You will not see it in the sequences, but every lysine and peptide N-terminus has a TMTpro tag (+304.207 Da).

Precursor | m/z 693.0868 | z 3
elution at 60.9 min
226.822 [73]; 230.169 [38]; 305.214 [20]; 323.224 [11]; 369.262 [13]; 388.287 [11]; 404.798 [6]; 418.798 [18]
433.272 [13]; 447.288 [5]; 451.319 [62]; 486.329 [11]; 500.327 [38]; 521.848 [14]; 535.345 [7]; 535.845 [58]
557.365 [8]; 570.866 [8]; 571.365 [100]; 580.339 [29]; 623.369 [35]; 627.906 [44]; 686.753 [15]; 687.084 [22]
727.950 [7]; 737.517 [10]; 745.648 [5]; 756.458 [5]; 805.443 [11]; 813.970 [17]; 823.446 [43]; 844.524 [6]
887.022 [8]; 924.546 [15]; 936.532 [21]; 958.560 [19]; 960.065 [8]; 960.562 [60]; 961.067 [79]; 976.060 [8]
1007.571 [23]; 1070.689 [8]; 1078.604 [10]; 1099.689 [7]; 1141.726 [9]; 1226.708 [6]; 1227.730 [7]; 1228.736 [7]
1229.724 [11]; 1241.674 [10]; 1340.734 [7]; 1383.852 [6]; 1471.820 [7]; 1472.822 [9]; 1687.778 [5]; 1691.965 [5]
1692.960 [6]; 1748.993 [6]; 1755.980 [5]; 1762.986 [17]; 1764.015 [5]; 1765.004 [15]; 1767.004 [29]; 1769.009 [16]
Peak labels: 451.319 [y1 +K], 623.369 [y3 +GD], 823.446 [y5 +EA], 936.532 [y6 +I], 1007.571 [y7 +A], 1078.604 [y8 +A], 1241.674 [y9 +Y], 1340.734 [y10 +V], 737.517 [b1 +K], 369.262 [b1++], 418.798 [b2++ +V], 500.327 [b3++ +Y], 1070.689 [b4 +A], 535.845 [b4++], 1141.726 [b5 +A], 571.365 [b5++], 627.906 [b6++ +I], 1383.852 [b7 +E], 727.950 [b8++ +A], 756.458 [b9++ +G], 813.970 [b10++ +D], 805.443 [y5-H2O], 687.084 [parent-H2O+++], 305.214 [tag ion]
Likeliest peptide: KVYAAIEAGDK
Assignment confidence: 0.99
Formula: C76[13C]21H160N16[15N]6O26
Mass error: -0.7 ppm
Explained intensity: 49%
Backbone bonds with an ion: 10 of 10
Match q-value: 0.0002
Order not shown by the fragments: none

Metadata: The protease used was trypsin. The measurements were made on Orbitrap Fusion Lumos.